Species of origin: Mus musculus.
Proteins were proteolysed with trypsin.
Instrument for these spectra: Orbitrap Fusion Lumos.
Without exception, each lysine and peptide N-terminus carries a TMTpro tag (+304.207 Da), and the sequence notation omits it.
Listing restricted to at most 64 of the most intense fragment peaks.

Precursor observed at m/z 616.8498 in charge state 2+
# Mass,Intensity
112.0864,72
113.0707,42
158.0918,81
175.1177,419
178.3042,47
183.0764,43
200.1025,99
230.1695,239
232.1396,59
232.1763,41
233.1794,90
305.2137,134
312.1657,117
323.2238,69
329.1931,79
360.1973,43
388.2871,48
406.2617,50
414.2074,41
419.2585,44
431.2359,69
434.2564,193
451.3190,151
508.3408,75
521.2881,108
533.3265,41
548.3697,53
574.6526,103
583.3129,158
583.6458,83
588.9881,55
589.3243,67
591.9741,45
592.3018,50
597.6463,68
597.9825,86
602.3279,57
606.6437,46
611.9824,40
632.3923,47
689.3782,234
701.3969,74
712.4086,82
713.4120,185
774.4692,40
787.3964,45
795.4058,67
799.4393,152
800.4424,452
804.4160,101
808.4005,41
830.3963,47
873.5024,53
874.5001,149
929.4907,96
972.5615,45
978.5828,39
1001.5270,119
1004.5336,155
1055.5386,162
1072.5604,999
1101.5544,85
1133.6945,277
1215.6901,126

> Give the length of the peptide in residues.
Length: 9 residues.

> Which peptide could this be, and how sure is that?
#1 ESPAIAQGR, probability 0.99

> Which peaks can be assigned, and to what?
* 175.1177 = y1
* 232.1396 = y2
* 360.1973 = y3
* 431.2359 = y4
* 712.4086 = y7
* 799.4393 = y8
* 434.2564 = b1
* 521.2881 = b2
* 689.3782 = b4
* 873.5024 = b6
* 158.0918 = y1-NH3
* 414.2074 = y4-NH3
* 406.2617 = a1
* 112.0864 = immonium R-NH3
* 305.2137 = cleaved tag

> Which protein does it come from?
Histidine--tRNA ligase, mitochondrial (Hars2, Q99KK9), residues 159 to 167.

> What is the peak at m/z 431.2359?
The annotation at m/z 431.2359 is y4, which stands for the last 4 residues (AQGR), charge 1+.